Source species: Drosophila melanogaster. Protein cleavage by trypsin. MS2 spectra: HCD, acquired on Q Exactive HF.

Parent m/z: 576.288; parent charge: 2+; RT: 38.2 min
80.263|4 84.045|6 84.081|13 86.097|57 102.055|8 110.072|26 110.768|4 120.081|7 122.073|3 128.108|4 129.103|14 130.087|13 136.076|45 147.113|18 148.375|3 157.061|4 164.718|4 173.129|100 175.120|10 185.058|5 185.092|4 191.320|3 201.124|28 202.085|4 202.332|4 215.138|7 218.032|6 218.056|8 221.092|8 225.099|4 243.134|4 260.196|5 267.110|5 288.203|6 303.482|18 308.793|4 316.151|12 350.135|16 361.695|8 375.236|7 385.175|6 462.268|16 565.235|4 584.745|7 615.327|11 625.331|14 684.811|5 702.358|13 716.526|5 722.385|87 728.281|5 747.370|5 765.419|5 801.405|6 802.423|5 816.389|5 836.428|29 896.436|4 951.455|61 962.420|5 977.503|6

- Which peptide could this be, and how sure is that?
  SIDNPYSSIR
Confidence: 99%

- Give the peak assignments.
  86.10 Imm-L/I; 136.08 Imm-Y; 173.13 a2; 175.12 y1; 201.12 b2; 288.20 y2; 316.15 b3; 361.70 y6++; 375.24 y3; 462.27 y4; 625.33 y5; 722.39 y6; 836.43 y7; 951.46 y8